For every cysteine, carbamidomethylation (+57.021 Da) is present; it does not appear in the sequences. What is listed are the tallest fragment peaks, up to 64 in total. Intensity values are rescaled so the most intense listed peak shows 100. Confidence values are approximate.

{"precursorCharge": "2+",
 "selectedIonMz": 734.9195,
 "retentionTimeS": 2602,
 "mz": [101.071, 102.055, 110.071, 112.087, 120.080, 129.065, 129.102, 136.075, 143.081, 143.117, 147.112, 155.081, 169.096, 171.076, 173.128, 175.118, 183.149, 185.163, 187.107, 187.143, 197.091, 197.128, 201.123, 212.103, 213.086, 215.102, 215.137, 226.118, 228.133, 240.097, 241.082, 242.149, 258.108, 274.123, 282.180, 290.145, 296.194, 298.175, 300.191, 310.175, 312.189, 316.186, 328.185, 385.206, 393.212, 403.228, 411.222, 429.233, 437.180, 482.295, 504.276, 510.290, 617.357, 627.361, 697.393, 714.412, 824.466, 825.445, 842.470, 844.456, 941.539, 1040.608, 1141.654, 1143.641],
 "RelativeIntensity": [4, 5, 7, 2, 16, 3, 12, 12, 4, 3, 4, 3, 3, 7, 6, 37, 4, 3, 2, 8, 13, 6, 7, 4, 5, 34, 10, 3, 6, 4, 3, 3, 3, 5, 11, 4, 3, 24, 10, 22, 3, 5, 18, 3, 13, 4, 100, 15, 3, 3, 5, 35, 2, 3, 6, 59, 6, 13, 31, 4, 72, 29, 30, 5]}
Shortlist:
#1 [Acetyl]-ATLTVVQPLTLDR (confidence 99%)
Modifications: acetylation on the N-terminus
Monoisotopic mass: 1467.8297 Da
Precursor mass error: -3.6 ppm
Explained intensity: 79%
From protein: Protein lin-7 homolog A (LIN7A, O14910)
Precursor neutral mass: 1467.824 Da
Explained peaks: b4-H2O at 411.222 | y8 at 941.539 | y6 at 714.412 | y1 at 175.118 | b5-H2O at 510.290 | b2 at 215.102 | y7 at 842.470 | y10 at 1141.654 | y9 at 1040.608 | TLT-H2O internal at 298.175 | b3-H2O at 310.175 | b3 at 328.185 | b4 at 429.233 | y7-NH3 at 825.445 | b2-H2O at 197.091 | a3 at 300.191 | TL internal at 215.137 | TL-CO internal at 187.143 | TV internal at 201.123 | y7-H2O at 824.466 | TV-CO internal at 173.128 | TL-H2O internal at 197.128 | VQ internal at 228.133 | y4 at 504.276 | TLT internal at 316.186 | y3 at 403.228 | Q immonium at 101.071 | y2 at 290.145 | QP internal at 226.118 | PLT internal at 312.189 | a2 at 187.107 | y5 at 617.357 | R-NH3 immonium at 112.087

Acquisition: Biological source: Homo sapiens. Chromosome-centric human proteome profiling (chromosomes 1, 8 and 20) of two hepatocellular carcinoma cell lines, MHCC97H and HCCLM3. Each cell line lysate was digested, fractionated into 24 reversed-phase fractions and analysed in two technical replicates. Experimental condition: run type: fraction series; strain: MHCC97H; material: cells; health: hepatocellular carcinoma; method: Q Exactive, data-dependent LC-MS/MS. Fragmentation was carried out by HCD.